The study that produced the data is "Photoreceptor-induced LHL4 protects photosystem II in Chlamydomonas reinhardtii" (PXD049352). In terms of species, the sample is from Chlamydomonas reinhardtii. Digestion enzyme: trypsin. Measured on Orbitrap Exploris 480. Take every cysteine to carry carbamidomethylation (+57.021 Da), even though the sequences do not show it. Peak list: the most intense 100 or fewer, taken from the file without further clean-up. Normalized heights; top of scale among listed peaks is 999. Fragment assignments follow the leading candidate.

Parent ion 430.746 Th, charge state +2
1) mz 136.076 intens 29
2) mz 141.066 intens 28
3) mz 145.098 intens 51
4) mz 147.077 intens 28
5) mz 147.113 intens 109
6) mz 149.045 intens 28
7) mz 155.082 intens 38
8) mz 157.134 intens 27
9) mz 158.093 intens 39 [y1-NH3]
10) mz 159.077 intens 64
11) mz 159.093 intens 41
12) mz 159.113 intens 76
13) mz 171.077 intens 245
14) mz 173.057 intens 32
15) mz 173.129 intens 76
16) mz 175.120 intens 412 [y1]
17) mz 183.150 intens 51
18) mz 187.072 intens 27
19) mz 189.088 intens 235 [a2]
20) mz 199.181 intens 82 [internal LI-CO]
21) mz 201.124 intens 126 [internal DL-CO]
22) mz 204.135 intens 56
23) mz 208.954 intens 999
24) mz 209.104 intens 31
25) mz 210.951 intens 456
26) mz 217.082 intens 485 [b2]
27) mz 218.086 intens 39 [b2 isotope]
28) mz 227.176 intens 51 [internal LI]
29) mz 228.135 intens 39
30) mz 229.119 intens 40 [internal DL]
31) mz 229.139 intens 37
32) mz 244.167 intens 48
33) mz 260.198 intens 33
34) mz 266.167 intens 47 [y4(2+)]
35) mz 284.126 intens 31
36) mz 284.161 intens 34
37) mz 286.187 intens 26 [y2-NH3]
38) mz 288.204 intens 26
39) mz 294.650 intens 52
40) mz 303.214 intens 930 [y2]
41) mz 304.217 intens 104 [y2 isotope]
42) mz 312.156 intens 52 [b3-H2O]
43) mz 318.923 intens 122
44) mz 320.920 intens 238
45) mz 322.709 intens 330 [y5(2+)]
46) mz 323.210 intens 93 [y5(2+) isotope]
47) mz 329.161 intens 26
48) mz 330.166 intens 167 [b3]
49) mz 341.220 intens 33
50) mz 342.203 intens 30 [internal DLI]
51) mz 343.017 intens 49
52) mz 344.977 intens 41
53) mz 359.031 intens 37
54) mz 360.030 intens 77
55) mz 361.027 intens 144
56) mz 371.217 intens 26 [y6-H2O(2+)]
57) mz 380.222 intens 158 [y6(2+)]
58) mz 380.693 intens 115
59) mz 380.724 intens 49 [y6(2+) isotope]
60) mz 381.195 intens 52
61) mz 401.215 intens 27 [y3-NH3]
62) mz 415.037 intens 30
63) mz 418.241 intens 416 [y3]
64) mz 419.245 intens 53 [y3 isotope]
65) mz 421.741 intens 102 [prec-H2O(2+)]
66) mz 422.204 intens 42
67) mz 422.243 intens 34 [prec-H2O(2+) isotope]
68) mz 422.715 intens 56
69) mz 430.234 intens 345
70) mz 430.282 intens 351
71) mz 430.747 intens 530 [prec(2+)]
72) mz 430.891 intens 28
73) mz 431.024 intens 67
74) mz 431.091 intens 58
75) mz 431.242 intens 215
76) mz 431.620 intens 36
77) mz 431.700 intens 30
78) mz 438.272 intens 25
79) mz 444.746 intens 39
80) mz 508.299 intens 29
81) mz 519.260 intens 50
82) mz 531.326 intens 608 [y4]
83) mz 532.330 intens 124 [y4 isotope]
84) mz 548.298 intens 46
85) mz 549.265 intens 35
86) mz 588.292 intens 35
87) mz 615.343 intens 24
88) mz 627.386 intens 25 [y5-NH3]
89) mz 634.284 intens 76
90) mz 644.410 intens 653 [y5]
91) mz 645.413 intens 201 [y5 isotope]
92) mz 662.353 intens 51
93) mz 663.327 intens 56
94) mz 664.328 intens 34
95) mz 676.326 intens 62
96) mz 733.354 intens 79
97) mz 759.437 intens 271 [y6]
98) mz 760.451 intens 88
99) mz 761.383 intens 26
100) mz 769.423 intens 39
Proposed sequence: TDLIDKR
Reliability: confident, 99%
Chemical formula: C36H65N11O13 | Cleavages seen: 6 of 6 | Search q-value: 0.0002 | Species: Chlamydomonas reinhardtii | Precursor neutral mass: 859.477 Da | Order not shown by the fragments: none